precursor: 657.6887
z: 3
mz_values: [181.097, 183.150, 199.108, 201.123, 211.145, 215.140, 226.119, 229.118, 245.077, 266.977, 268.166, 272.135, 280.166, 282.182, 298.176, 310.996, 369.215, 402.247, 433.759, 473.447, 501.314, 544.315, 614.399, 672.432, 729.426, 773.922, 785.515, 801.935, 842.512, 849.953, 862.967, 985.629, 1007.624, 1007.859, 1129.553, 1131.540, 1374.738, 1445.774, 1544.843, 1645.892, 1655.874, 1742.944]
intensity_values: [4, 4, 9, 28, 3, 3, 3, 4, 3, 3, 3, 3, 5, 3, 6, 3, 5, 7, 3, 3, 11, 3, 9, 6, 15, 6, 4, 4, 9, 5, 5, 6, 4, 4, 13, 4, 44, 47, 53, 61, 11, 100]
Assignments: y3 +LNR 402.247; y4 +V 501.314; y5 +I 614.399; y6 +D 729.426; y7 +L 842.512; y12 1374.738; y13 +A 1445.774; y14 +V 1544.843; y15 +T 1645.892; y16 +P 1742.944; b2 +DI 229.118; b11 1129.553; y2-NH3 272.135; y16-H2O++ 862.967; a2 201.123; a3 298.176; int. PT-H2O 181.097; int. IP-CO 183.150; int. PT 199.108; int. IP 211.145; int. VAP 268.166; int. PTVA 369.215
Candidate: DIPTVAPANDLLDIVLNR with a sodium ion in place of a proton (+21.982 Da); the site is not settled (prob. 90%)

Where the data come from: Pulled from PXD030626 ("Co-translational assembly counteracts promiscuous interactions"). The sample analysed here came from Saccharomyces cerevisiae. The peptides result from digestion with trypsin. These spectra were measured on Orbitrap Fusion Lumos. Note that fragments of known charge are reported as if singly charged.